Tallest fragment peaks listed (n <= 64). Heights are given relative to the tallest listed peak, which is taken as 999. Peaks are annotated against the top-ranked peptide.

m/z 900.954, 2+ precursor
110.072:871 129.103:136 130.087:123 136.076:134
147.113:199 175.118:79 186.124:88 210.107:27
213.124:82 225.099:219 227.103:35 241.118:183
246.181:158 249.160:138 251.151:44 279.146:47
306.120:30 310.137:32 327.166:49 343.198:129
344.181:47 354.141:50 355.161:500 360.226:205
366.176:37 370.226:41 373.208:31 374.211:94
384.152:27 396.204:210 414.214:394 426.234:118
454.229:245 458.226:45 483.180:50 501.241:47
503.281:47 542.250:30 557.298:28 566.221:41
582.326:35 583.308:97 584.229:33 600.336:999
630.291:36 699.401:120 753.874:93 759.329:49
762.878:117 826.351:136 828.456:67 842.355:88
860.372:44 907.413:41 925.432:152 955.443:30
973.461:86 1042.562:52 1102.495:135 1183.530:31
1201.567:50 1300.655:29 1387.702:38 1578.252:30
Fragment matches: 110.072 = immonium H; 129.103 = y1-H2O; 130.087 = y1-NH3; 136.076 = immonium Y; 147.113 = y1; 213.124 = PE[Methyl]-CO internal; 225.099 = HS internal; 241.118 = PE[Methyl] internal; 246.181 = y2; 249.160 = a2; 251.151 = IH internal; 343.198 = y3-NH3; 344.181 = ETL internal; 354.141 = HSE internal; 355.161 = PE[Methyl]N internal; 360.226 = y3; 396.204 = b3-H2O; 414.214 = b3; 454.229 = VPE[Methyl]N internal; 483.180 = HSEE internal; 501.241 = b4; 503.281 = y4; 582.326 = y5-H2O; 583.308 = y5-NH3; 600.336 = y5; 630.291 = b5; 699.401 = y6; 753.874 = y13-H2O(2+); 759.329 = b6; 762.878 = y13(2+); 828.456 = y7; 842.355 = b7-H2O; 860.372 = b7; 955.443 = b8-H2O; 973.461 = b8; 1042.562 = y9; 1102.495 = b9; 1201.567 = b10; 1300.655 = y11; 1387.702 = y12
Possible sequences:
1. YIHSEETLEVPE[Methyl]NVK - fairly confident
Mods: methylation on E12; Elemental formula: C80H125N19O28; Bond coverage: 13 of 14; Source protein: 60S ribosomal protein L9 (NCU02744, Q7SGA6); Residues: 3-17; Organism: Neurospora crassa; Precursor neutral mass: 1799.893 Da; Order not fixed by the main ion series: Y1-I2

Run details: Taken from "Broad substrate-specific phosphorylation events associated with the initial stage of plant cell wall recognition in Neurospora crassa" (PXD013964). The sample material stems from Neurospora crassa. Experimental condition: strain: FGSC 2489; genotype: wild type; medium: Vogel's salts, pre-grown on 2% sucrose; treatment: D-galacturonic acid + L-rhamnose; dose: 1 mM each; time: 2 minute. Protein cleavage by trypsin. The experiment used Q Exactive as its mass spectrometer.